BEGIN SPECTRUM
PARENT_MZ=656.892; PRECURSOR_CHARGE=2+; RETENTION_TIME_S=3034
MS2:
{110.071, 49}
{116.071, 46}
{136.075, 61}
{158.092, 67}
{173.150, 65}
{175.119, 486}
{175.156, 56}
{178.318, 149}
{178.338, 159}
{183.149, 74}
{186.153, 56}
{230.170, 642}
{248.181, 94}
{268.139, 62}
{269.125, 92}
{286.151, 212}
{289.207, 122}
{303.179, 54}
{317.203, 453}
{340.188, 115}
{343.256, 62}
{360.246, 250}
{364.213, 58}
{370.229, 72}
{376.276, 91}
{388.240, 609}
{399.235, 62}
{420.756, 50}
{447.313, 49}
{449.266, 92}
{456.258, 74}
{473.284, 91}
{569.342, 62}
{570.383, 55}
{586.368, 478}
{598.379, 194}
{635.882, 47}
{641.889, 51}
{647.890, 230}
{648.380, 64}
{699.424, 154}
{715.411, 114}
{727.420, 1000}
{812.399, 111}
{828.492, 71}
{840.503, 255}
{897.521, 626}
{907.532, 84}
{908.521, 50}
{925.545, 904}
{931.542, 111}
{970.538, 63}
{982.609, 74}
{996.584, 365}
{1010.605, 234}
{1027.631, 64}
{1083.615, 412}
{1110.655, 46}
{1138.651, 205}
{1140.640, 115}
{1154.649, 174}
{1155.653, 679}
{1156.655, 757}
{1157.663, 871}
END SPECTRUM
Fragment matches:
175.119 → y1 +R
303.179 → y2 +Q
473.284 → y4 +GL
586.368 → y5 +I
715.411 → y6 +E
828.492 → y7 +L
925.545 → y8 +P
996.584 → y9 +A
317.203 → b1 +[TMT6plex]-S
388.240 → b2 +A
598.379 → b4 +PL
727.420 → b5 +E
840.503 → b6 +I
897.521 → b7 +G
1010.605 → b8 +L
158.092 → y1-NH3
286.151 → y2-NH3
399.235 → y3-NH3
456.258 → y4-NH3
569.342 → y5-NH3
907.532 → y8-H2O
908.521 → y8-NH3
370.229 → b2-H2O
289.207 → a1
360.246 → a2
570.383 → a4
699.424 → a5
982.609 → a8
647.890 → precursor-H2O^2
648.380 → precursor-NH3^2
340.188 → int PLE
230.170 → whole tag
Likeliest peptide: [TMT6plex]-SAPLEIGLQR
Certainty: 99%
Theoretical neutral mass: 1311.7713 Da | Explained intensity: 62% | Bonds covered: 9 of 9 | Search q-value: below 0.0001 | Protein: Parafibromin (CDC73, Q6P1J9) | Protein positions: 111-120 | Measured neutral mass: 1311.769 Da

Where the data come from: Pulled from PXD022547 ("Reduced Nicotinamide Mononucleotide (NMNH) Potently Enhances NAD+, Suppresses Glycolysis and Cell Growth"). organism=Homo sapiens. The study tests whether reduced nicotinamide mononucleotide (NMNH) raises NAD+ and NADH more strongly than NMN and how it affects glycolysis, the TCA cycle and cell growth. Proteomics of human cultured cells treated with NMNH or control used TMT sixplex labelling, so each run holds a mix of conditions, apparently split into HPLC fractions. Recorded for this sample: material: cultured cells. Proteins were digested with trypsin. Mass spectrometer Orbitrap Fusion Lumos, fragmentation HCD.